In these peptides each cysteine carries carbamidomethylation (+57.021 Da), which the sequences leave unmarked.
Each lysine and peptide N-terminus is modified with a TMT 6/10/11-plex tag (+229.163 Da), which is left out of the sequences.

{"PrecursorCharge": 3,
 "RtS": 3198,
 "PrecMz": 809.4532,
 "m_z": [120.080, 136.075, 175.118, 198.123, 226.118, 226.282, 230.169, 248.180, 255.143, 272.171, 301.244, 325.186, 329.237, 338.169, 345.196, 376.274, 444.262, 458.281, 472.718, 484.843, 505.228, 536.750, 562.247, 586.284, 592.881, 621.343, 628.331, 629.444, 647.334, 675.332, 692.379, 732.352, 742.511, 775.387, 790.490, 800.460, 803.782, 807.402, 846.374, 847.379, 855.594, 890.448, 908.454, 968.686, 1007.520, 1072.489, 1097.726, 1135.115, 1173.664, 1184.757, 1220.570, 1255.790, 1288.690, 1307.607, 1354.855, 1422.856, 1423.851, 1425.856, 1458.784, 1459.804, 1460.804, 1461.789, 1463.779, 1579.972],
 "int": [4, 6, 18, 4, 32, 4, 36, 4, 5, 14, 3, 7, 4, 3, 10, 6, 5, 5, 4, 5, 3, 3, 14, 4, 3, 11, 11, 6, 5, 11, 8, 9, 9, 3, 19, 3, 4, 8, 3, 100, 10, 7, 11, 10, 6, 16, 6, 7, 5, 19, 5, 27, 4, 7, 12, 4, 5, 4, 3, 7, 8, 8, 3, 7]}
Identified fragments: y1 (175.12), y2 (272.17), y4 (742.51), y5 (855.59), y6 (968.69), y6^2 (484.84), y7 (1097.73), y8 (1184.76), y8^2 (592.88), y9 (1255.79), y10 (1354.86), y12 (1579.97), y12^2 (790.49), b1 (345.20), b2 (505.23), b3 (562.25), b4 (675.33), b5 (732.35), b6 (847.38), b8 (1072.49), y2-NH3 (255.14), a4 (647.33), precursor-NH3^3 (803.78), int. PQ-CO (198.12), int. PQ (226.12), int. PQV (325.19), cleaved tag (230.17)
Suggested sequence: DCGLGDPQVASELLLKPR (prob. 0.99)
Molecular formula: C100[13C]8H182N26[15N]2O32S
Monoisotopic mass: 2425.3405 Da
Precursor mass error: -1.1 ppm
Backbone bonds with an ion: 15 of 17
Source protein: Pentatricopeptide repeat-containing protein 1, mitochondrial (PTCD1, O75127)
Position in protein: 331-348
Protein's organism: Homo sapiens
Observed mass: 2425.338 Da
Order not fixed by the main ion series: P7-Q8, L15-K16

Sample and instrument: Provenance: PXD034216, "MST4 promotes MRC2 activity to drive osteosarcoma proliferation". This one is from Homo sapiens. Recorded for this sample: strain: SaOS-2; material: osteosarcoma cells; tmt mix: MST4 overexpression and empty vector control, three replicates each. Proteolysis: trypsin. Instrument used: Orbitrap Fusion. Fragmentation used: HCD.